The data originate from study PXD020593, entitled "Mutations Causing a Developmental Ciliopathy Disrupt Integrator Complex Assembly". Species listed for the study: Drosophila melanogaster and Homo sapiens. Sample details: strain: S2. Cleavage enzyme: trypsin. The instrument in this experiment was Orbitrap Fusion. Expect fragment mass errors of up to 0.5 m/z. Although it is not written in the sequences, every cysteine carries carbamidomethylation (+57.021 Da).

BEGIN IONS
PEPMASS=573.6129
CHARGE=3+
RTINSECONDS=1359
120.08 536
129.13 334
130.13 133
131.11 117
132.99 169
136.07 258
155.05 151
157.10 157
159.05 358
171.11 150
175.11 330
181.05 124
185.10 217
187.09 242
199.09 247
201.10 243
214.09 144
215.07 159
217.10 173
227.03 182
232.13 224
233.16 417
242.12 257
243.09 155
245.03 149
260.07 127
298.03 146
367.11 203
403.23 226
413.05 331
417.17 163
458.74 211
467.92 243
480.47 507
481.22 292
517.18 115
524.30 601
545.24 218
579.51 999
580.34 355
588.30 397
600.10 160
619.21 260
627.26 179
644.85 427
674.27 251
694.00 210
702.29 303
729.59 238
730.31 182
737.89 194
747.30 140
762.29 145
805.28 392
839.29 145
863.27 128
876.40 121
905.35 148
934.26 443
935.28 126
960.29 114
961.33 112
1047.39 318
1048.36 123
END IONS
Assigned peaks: 175.11 y1; 227.03 b2-H2O; 245.03 b2; 298.03 b3-H2O; 403.23 y6 2+; 413.05 b4-H2O; 417.17 y3; 458.74 y7-H2O 2+; 467.92 y7 2+; 524.30 y8 2+; 545.24 y4; 588.30 y9 2+; 644.85 y10 2+; 674.27 y5; 702.29 y11 2+; 737.89 y12 2+; 805.28 y6; 934.26 y7; 935.28 y7 13C; 1047.39 y8; 1048.36 y8 13C
Proposed sequence: EDADLQLEMEKLER - 0.99
Molecular formula: C71H119N19O28S
Precursor mass error: -1.4 ppm
Intensity explained: 37%
Bond coverage: 11 of 13
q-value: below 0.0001
Order not fixed by the main ion series: E1-D2, L12-E13